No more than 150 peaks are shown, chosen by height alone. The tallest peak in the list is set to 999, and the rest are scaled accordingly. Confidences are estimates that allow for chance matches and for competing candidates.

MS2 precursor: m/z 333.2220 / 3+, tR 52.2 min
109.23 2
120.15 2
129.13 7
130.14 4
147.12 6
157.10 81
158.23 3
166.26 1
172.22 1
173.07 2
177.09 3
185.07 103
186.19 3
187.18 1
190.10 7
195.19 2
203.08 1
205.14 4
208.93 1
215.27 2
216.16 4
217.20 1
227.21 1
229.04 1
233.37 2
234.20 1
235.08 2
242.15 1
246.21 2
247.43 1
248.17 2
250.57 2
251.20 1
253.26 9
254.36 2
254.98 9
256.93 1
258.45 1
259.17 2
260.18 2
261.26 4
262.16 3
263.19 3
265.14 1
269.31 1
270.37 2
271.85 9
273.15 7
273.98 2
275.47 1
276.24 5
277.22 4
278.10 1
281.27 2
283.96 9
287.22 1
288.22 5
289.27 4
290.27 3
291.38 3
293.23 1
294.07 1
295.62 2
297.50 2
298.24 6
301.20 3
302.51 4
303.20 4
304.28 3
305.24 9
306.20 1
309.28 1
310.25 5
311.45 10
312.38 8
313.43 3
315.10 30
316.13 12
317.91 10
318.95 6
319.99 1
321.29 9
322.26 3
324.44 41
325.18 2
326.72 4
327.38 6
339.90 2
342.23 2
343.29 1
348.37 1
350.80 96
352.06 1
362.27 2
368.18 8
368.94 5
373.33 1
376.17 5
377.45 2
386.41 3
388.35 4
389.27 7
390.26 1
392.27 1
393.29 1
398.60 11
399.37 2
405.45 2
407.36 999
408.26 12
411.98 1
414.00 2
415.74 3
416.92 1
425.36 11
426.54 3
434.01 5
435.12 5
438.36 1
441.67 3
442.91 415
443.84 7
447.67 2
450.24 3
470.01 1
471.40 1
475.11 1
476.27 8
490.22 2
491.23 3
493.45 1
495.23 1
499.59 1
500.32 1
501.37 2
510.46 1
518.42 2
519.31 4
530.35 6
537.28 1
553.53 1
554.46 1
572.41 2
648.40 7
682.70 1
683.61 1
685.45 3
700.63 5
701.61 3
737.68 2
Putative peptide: LAIGLLRNK
P(correct): 0.90
Molecular formula: C45H84N14O11 | Monoisotopic mass: 996.6444 Da | Cleavages seen: 3 of 8 | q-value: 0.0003 | Taxon: Bacillus subtilis
Identified fragments: [(157.10, "a2"), (185.07, "b2"), (350.80, "y6++"), (407.36, "y7++"), (442.91, "y8++")]

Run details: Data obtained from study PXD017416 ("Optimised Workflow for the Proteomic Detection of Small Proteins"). Sample source (organism): Bacillus subtilis subsp. subtilis str. 168. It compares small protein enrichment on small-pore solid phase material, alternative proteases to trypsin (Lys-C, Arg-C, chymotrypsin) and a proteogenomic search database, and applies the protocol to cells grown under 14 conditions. Recorded for this sample: strain: 168 trp+; material: cells; extract: Lys-C digest; method: LTQ Orbitrap Elite, CID. Enzymatic digestion was performed using trypsin. Spectra were acquired by CID fragmentation. Low-resolution MS/MS; allow 0.5 m/z on fragment masses.